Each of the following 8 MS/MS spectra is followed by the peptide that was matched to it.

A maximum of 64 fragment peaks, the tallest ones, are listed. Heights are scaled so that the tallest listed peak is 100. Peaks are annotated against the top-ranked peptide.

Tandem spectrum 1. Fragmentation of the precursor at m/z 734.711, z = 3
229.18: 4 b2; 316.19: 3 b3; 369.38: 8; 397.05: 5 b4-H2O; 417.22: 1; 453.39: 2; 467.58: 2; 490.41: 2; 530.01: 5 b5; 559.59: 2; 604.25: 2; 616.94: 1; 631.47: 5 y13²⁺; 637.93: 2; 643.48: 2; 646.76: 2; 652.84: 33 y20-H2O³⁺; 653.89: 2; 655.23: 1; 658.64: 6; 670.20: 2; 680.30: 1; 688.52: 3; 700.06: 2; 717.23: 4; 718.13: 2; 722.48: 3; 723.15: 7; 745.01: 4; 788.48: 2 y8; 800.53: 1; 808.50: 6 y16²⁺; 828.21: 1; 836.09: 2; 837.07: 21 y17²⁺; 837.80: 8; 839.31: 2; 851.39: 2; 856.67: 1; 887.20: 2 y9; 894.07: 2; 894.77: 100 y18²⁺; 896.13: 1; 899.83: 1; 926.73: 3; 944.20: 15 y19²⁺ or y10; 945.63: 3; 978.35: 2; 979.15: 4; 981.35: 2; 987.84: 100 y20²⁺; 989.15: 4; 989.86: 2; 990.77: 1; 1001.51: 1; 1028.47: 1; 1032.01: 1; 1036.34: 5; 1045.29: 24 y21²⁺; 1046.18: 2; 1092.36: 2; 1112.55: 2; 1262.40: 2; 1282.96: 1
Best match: IDSVDGQIIGLFGVFDGHGGAK (0.99)

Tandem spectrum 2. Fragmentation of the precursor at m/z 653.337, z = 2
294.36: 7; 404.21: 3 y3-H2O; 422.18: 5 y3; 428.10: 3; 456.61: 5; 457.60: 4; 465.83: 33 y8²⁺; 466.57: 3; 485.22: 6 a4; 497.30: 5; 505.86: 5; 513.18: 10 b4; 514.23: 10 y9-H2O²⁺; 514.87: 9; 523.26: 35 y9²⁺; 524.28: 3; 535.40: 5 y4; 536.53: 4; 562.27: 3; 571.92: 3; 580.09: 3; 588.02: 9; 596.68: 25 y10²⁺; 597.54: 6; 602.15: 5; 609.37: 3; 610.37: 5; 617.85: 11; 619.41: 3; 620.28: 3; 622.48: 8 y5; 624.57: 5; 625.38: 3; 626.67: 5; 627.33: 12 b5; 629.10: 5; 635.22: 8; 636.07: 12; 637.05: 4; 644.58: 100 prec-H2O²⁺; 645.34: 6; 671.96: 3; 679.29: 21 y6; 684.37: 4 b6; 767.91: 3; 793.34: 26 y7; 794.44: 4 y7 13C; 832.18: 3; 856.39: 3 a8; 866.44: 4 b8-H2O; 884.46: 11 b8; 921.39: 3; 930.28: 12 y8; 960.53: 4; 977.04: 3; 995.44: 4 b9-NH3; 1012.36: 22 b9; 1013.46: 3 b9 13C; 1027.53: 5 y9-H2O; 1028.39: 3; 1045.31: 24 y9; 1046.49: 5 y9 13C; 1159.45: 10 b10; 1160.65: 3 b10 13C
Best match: IFDHNGSLQFK (0.99)

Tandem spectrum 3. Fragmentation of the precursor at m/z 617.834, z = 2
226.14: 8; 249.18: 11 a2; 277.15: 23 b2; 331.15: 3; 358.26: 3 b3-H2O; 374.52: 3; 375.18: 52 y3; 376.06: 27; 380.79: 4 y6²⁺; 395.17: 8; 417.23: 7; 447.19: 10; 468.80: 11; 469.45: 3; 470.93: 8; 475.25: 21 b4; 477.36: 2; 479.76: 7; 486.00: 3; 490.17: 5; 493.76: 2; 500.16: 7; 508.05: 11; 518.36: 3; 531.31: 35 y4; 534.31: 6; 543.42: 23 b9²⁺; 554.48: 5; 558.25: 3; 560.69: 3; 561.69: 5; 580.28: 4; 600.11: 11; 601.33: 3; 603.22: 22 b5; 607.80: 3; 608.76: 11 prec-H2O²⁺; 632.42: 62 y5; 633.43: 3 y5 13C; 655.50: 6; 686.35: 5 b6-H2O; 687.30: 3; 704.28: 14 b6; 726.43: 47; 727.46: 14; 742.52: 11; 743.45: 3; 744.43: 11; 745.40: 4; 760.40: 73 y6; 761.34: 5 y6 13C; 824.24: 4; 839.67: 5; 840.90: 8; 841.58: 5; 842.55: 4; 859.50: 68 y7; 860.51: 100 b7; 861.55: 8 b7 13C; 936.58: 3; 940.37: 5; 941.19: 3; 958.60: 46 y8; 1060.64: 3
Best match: LYVVQTRPQM (0.99)

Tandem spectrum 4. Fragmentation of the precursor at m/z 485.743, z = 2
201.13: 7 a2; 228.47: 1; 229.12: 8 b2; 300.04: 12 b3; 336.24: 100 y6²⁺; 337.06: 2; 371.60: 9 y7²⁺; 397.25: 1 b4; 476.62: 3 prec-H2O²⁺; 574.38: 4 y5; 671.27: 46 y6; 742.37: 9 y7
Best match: DLAPPAC(cam)AR (0.90)

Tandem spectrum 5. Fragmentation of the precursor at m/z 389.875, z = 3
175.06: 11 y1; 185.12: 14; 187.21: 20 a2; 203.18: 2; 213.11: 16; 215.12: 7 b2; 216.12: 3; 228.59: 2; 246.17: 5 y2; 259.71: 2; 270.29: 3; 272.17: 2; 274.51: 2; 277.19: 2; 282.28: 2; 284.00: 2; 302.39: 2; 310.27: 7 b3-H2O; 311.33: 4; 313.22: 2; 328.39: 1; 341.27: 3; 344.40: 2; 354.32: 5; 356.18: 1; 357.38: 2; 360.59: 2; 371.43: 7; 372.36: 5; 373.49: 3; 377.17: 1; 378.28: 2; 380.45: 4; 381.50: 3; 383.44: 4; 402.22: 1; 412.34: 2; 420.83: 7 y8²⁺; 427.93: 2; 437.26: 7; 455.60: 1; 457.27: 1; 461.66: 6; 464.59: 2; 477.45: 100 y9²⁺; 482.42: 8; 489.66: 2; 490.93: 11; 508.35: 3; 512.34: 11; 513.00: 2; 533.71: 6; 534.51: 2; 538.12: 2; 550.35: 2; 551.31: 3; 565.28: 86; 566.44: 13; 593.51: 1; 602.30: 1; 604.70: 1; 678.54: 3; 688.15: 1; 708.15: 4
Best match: TLLGHVDADAR (0.95)

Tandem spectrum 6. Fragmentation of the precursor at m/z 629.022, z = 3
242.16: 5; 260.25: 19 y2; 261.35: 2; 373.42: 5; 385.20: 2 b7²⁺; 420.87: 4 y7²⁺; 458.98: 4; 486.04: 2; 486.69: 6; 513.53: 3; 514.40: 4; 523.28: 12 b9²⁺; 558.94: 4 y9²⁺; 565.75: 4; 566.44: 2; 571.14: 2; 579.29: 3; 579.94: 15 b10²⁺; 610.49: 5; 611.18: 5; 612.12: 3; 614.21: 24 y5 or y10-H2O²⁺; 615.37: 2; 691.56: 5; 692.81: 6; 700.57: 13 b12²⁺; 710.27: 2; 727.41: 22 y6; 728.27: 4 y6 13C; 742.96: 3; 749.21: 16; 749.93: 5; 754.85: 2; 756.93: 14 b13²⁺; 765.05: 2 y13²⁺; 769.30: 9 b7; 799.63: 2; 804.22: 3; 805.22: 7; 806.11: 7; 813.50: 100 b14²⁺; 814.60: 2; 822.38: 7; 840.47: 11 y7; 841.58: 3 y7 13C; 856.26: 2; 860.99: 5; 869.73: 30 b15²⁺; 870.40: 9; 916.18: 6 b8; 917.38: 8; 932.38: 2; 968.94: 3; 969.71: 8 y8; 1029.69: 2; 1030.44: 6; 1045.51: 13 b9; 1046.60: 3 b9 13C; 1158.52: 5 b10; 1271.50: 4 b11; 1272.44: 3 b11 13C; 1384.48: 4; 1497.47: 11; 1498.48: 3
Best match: LKDPDAEFEIIQLLLK (0.99)

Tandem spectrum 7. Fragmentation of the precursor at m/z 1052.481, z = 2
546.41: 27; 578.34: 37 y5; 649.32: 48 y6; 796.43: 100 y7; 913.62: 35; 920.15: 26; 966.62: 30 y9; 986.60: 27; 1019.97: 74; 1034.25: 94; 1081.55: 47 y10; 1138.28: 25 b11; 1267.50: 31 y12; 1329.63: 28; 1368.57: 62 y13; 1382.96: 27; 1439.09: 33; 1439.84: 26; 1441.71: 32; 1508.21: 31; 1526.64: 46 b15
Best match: AQFGNFATSVDGIFAAGDC(cam)R (0.90)

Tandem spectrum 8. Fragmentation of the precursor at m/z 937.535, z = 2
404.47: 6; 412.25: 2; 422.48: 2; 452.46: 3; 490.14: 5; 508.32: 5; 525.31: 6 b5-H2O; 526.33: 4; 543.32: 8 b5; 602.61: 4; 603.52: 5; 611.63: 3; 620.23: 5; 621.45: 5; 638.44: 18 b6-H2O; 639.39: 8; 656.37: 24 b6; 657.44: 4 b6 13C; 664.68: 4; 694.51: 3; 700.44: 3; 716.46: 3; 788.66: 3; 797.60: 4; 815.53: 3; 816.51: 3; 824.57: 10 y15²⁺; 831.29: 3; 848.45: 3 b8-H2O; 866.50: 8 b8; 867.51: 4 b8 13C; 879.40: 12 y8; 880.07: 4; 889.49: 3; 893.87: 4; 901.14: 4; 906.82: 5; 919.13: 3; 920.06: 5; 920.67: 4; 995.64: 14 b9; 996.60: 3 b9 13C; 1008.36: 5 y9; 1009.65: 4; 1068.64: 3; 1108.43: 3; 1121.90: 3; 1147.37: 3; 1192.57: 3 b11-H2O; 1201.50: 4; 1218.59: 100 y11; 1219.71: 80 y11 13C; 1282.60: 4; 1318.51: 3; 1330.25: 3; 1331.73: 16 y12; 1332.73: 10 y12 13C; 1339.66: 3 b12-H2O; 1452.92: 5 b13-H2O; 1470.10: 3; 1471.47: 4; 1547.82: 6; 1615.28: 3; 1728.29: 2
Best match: LLTSQLPIESQFLGSLK (0.99)

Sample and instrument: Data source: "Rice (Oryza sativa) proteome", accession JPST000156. Source species: Oryza sativa. Protease: trypsin. MS/MS acquired on LTQ Orbitrap. Fragment m/z values are accurate only to about 0.5.